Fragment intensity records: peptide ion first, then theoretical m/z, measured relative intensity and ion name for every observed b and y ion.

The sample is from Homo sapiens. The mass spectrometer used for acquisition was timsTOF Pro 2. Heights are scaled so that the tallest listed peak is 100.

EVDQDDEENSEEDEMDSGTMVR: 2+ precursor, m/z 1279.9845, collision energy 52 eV
274.187 81 y2
405.228 66 y3
563.297 66 y5
650.329 72 y6
702.258 84 b6
765.356 25 y7
831.300 31 b7
896.396 32 y8
1025.439 100 y9
1398.551 53 y12
1534.530 49 b13

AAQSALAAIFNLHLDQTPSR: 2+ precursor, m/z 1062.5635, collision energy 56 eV
429.209 87 b5
588.310 54 y5
613.330 27 b7
816.421 100 y7
1058.563 53 b11
1171.647 45 b12
1327.675 32 y11

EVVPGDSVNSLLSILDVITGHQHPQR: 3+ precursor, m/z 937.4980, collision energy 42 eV
328.187 85 b3
400.230 72 y3
480.742 91 y8^2+
482.261 88 b5
537.284 41 y9^2+
537.289 54 y4
684.320 46 b7
700.873 100 y12^2+
783.388 56 b8
859.428 59 y7
914.015 92 y16^2+
960.476 49 y8
1014.553 46 y18^2+
1064.087 76 y19^2+
1073.573 47 b21^2+
1172.628 32 y10
1193.627 99 y22^2+
1242.154 98 y23^2+

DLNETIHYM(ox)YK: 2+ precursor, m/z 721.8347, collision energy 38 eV
573.251 33 b5
620.275 87 y4
686.336 56 b6
757.334 100 y5
870.418 80 y6
971.466 27 y7
1100.508 59 y8

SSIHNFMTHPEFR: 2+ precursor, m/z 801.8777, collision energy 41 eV
322.187 90 y2
425.214 95 b4
539.257 100 b5
548.283 75 y4
685.342 50 y5
686.326 52 b6
786.389 60 y6
917.430 46 y7
918.414 88 b8
1064.498 94 y8
1178.541 64 y9